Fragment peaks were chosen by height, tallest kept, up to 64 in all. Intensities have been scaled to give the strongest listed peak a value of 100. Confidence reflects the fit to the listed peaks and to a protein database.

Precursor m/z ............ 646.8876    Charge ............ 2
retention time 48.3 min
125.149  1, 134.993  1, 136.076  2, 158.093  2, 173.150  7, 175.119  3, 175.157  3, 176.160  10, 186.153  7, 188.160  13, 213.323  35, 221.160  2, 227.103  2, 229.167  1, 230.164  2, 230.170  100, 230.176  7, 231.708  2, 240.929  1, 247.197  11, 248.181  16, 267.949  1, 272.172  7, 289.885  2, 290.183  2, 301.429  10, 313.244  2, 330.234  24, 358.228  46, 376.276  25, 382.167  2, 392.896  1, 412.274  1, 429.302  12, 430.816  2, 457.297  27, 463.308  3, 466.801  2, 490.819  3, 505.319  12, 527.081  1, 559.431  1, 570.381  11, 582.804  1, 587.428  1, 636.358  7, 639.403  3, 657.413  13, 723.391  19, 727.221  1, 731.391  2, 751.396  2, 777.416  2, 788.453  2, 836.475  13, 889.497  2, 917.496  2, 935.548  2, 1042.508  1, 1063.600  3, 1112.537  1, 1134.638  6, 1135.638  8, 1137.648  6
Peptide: (+229.16)-QVLSMEK(+229.16) - 99%
Calculated mass: 1291.7576 Da
Precursor error: +2.4 ppm
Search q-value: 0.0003
Taxon: Mus musculus
Order not shown by the fragments: none
Fragment annotation:
cleaved tag	230.17
a1	330.23
b1	358.23
y1	376.28
a2	429.30
b2	457.30
y2	505.32
b3	570.38
y3	636.36
b4-H2O	639.40
b4	657.41
y4	723.39
b5	788.45
y5	836.48
a6	889.50
b6	917.50
y6	935.55

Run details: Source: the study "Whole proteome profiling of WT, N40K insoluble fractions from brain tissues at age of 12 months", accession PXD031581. Species: Mus musculus. Experimental condition: run type: fraction series; material: hippocampus; time: 12 months of age; extract: RIPA-insoluble fraction (8 M urea, 2% SDS); tmt mix: wild type and N40K transgenic; fraction: 15. The protease here was trypsin. Peptides were fragmented with HCD and the spectra were recorded on Q Exactive HF.